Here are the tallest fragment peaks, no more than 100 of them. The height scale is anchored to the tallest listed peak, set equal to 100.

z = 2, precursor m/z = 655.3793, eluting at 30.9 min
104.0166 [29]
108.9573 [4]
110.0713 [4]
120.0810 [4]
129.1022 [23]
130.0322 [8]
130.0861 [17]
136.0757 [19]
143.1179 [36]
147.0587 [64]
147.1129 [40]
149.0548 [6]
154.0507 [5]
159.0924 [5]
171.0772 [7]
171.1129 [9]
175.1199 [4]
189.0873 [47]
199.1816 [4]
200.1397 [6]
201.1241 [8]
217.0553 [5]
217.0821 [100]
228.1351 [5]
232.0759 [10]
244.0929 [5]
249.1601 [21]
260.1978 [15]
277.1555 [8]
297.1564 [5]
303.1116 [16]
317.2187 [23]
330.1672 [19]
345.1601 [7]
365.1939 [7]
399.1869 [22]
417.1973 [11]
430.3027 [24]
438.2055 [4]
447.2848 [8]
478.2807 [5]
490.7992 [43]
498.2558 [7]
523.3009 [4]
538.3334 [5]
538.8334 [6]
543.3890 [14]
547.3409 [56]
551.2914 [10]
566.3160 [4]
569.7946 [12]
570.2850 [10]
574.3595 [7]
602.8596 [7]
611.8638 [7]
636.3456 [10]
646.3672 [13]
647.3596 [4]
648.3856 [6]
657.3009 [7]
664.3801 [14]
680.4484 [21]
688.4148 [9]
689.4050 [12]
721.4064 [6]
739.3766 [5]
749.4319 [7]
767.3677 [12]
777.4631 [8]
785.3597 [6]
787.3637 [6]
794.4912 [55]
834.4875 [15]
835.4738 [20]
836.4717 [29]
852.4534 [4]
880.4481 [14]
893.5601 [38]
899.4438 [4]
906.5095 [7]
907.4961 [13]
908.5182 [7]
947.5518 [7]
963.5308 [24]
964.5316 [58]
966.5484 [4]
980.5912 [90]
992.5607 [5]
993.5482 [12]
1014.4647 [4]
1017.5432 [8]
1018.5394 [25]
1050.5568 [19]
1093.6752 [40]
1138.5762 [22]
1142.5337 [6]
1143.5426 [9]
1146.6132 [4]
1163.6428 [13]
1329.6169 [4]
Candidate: SELSVNHLLGIK
Chance of being right: 99%
Monoisotopic mass: 1308.7402 Da
Matched intensity: 57%
Cleavages seen: 11 of 11
Taxon: Cellulophaga lytica
Order not fixed by the main ion series: none
Fragment annotation: imm H (110.0713) | y1-H2O (129.1022) | y1-NH3 (130.0861) | internal LG-CO (143.1179) | y1 (147.1129) | internal LG (171.1129) | a2 (189.0873) | internal LS (201.1241) | b2 (217.0821) | y2 (260.1978) | y3 (317.2187) | b3 (330.1672) | b4-H2O (399.1869) | b4 (417.1973) | y4 (430.3027) | y8(2+) (447.2848) | y9(2+) (490.7992) | b5-H2O (498.2558) | y10-H2O(2+) (538.3334) | y10-NH3(2+) (538.8334) | y5 (543.3890) | y10(2+) (547.3409) | y11-H2O(2+) (602.8596) | y11(2+) (611.8638) | p-H2O(2+) (646.3672) | y6 (680.4484) | a7 (739.3766) | b7 (767.3677) | y7-NH3 (777.4631) | y7 (794.4912) | a8 (852.4534) | b8 (880.4481) | y8 (893.5601) | y9 (980.5912) | b9 (993.5482) | b10 (1050.5568) | y10 (1093.6752) | b11-NH3 (1146.6132) | b11 (1163.6428)
Likely also present: NLHEYQGKEILASFGVR, charge 3, m/z 654.35; its peaks: y1 (175.1199) | b2 (228.1351) | b3 (365.1939) | y4 (478.2807) | y6 (636.3456) | b5 (657.3009) | y7 (749.4319) | b6 (785.3597)

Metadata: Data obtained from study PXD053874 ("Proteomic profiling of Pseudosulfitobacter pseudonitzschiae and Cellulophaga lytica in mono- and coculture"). Species listed for the study: Cellulophaga lytica and Pseudosulfitobacter pseudonitzschiae. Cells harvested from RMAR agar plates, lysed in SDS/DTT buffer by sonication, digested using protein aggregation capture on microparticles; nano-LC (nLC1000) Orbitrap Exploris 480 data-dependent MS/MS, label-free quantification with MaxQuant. The sample: material: cells from agar colonies; medium: RMAR agar (1.2% agar). Protease used: trypsin. MS2 spectra: HCD, acquired on Orbitrap Exploris 480.